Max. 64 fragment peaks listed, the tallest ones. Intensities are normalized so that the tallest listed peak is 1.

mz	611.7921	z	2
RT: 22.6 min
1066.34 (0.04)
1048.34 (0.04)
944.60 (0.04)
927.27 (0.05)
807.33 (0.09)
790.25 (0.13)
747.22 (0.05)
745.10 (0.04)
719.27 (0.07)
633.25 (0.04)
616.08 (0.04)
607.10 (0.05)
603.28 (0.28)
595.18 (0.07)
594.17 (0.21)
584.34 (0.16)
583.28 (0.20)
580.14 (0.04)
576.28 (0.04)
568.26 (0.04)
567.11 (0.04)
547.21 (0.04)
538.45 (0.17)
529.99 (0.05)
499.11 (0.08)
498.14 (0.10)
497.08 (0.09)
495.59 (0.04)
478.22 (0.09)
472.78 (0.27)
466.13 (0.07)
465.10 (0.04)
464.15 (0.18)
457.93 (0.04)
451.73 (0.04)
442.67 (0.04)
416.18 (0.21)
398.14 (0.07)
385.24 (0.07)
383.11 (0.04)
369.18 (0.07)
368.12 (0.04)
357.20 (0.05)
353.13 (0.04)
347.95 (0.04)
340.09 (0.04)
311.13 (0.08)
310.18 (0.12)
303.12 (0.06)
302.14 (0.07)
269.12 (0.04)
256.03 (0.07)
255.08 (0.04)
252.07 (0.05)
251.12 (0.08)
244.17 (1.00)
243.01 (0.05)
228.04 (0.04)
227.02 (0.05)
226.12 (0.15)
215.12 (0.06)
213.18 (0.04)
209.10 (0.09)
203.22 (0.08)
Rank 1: FMHAEEFRR
Confidence: confident
Molecular formula: C54H79N17O14S
Mass error: -1.4 ppm
Explained intensity: 39%
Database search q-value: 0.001
Matched peaks:
m/z 478.22: y(3)
m/z 807.33: y(6)
m/z 472.78: y(7)^2
m/z 538.45: y(8)^2
m/z 416.18: b(3)
m/z 244.17: b(4)^2
m/z 616.08: b(5)
m/z 745.10: b(6)
m/z 1048.34: b(8)
m/z 719.27: y(5)-NH3
m/z 790.25: y(6)-NH3
m/z 398.14: b(3)-H2O
m/z 251.12: a(2)

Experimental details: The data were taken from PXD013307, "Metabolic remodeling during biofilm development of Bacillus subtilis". Species: Bacillus subtilis subsp. subtilis NCIB 3610 = ATCC 6051 = DSM 10. The sample: strain: NCIB 3610; material: pellicle biofilm cells; time: 28 h. The sample was digested using trypsin. MS2 fragmentation method: HCD. Low-resolution MS/MS; allow 0.5 m/z on fragment masses.